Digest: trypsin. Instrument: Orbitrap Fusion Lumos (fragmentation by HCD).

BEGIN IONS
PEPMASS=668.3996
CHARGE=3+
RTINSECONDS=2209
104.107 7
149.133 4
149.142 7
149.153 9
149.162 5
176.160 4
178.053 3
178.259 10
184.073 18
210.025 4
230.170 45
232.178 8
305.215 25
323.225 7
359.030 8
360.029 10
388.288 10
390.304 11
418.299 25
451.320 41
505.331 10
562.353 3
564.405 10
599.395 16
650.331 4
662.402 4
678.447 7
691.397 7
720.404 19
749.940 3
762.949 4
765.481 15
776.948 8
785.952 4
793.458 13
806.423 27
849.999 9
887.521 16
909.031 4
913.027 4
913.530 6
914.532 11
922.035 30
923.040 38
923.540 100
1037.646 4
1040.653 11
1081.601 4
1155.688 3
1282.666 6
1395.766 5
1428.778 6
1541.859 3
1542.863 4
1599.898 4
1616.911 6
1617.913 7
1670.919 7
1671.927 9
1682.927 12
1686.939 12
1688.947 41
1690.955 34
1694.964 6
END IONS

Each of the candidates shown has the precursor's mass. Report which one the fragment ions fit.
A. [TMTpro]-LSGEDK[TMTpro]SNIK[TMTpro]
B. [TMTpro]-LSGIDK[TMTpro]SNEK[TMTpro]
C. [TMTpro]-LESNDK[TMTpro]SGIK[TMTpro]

Option A, [TMTpro]-LSGEDK[TMTpro]SNIK[TMTpro]. Number of matched b and y ions: 14 for A, 7 for B and 6 for C.

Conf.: 90%
What each peak is: y1+ = 451.320 | y2+ = 564.405 | y3+ = 678.447 | y4+ = 765.481 | y5++ = 599.395 | y8++ = 749.940 | y9++ = 793.458 | b1+ = 418.299 | b2+ = 505.331 | b3+ = 562.353 | b4+ = 691.397 | b5+ = 806.423 | b8++ = 720.404 | b9++ = 776.948 | a1+ = 390.304 | parent-H2O+++ = 662.402 | intact tag = 305.215